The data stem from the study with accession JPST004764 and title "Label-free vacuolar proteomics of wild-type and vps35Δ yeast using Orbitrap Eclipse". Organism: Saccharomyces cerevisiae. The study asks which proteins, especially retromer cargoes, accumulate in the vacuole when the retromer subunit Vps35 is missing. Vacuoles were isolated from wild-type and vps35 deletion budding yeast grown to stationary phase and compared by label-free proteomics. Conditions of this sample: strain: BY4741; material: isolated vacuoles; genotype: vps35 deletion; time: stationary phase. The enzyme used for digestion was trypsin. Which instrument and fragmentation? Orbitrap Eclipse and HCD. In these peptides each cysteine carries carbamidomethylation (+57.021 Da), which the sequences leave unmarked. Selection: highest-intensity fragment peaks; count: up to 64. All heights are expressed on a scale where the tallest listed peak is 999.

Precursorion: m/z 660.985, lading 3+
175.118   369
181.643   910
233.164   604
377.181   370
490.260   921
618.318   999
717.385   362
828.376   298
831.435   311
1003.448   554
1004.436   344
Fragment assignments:
- 175.118: y1+ +R
- 377.181: y3+ +SD
- 490.260: y4+ +L
- 618.318: y5+ +Q
- 717.385: y6+ +V
- 831.435: y7+ +N
- 1003.448: b8+
- 233.164: a2+
Top candidate: FIAEHEEFFNVQLSDR - 0.90
Mods: none
Matched intensity: 74%
Backbone bonds with an ion: 7 of 15
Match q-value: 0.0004
Protein match: Lipid droplet hydrolase 1 (LDH1, P38139)
Protein's organism: Saccharomyces cerevisiae
Precursor neutral mass: 1979.933 Da
Residues whose order the peaks leave open: F1-F8, S14-D15